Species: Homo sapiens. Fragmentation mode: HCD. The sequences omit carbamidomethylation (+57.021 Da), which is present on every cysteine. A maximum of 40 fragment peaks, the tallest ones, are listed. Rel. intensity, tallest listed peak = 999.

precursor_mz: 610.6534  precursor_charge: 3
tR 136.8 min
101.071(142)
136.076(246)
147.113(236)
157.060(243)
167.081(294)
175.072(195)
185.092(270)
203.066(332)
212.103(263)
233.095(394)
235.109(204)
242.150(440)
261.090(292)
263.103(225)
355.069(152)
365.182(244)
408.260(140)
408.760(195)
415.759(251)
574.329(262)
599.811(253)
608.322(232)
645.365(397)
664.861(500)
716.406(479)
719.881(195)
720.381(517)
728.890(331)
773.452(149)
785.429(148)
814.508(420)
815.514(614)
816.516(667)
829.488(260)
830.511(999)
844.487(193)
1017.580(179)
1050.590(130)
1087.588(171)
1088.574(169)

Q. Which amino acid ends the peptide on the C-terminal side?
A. Lysine, symbol K.

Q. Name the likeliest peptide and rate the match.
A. EMIQLQEELAAAERAK
How sure: 99%

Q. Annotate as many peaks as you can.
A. 147.113 -> y1, 574.329 -> y5, 645.365 -> y6, 716.406 -> y7, 829.488 -> y8, 1087.588 -> y10, 608.322 -> y11++, 664.861 -> y12++, 728.890 -> y13++, 785.429 -> y14++, 261.090 -> b2, 599.811 -> y11-NH3++, 719.881 -> y13-H2O++, 720.381 -> y13-NH3++, 233.095 -> a2, 101.071 -> Q immonium

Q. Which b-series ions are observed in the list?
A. b2.

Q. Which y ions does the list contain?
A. y1, y5, y6, y7, y8, y10, y11, y12, y13 and y14.

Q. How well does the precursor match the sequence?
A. Against the calculated m/z of 610.6524, the error is +1.7 ppm.